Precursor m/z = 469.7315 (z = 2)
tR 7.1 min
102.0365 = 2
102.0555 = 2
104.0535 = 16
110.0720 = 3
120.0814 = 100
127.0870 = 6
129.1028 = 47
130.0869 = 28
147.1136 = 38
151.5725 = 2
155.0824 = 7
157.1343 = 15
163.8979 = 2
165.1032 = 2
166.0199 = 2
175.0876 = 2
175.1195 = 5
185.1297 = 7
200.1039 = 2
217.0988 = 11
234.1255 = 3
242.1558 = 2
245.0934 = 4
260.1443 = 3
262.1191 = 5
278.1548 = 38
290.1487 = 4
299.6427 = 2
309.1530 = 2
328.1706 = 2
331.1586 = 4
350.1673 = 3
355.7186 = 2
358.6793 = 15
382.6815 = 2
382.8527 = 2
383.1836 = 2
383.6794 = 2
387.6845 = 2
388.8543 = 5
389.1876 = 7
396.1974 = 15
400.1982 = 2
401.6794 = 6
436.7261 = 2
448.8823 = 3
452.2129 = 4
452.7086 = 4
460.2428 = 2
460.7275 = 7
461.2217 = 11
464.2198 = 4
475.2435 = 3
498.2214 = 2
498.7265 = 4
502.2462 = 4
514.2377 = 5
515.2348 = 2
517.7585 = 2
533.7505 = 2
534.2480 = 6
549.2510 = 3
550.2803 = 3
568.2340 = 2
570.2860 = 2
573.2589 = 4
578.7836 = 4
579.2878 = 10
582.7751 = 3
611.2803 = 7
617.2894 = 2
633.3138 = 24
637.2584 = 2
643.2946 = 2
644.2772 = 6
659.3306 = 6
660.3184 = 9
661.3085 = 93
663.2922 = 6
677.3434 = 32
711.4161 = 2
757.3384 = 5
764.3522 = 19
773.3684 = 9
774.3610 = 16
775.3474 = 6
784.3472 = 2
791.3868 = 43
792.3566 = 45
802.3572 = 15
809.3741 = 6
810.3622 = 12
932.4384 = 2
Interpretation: FNGRGEMK, 98%
Modifications: none
Theoretical neutral mass: 937.4440 Da
Precursor mass error: +4.7 ppm
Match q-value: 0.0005
Protein's organism: Acididesulfobacillus acetoxydans
Observed mass: 937.448 Da
Peptide ends: one end was not made by the enzyme
Explained peaks:
102.0555,Imm-E
104.0535,Imm-M
120.0814,Imm-F
129.1028,y1-H2O
130.0869,y1-NH3
147.1136,y1
234.1255,a2
245.0934,b2-NH3
260.1443,y2-H2O
262.1191,b2
278.1548,y2
331.1586,b6^2
387.6845,y7-NH3^2
389.1876,y3-H2O
396.1974,y7^2
400.1982,GRGE internal
460.7275,parent-H2O^2
461.2217,parent-NH3^2
464.2198,y4
475.2435,b4
515.2348,b5-NH3
633.3138,a6
643.2946,b6-H2O
644.2772,b6-NH3
659.3306,y6-H2O
660.3184,y6-NH3
661.3085,b6
677.3434,y6
764.3522,a7
774.3610,y7-NH3
791.3868,y7
792.3566,b7

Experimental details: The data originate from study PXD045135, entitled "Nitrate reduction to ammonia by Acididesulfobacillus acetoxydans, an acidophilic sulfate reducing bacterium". Taxon: Acididesulfobacillus acetoxydans. The sample: strain: DSM 29876; material: cells; medium: anoxic basal medium with glycerol and yeast extract; time: mid-exponential phase; treatment: nitrate as electron acceptor (20 mM nitrate). Digested with trypsin. Recorded with HCD fragmentation (instrument: Orbitrap Exploris 480).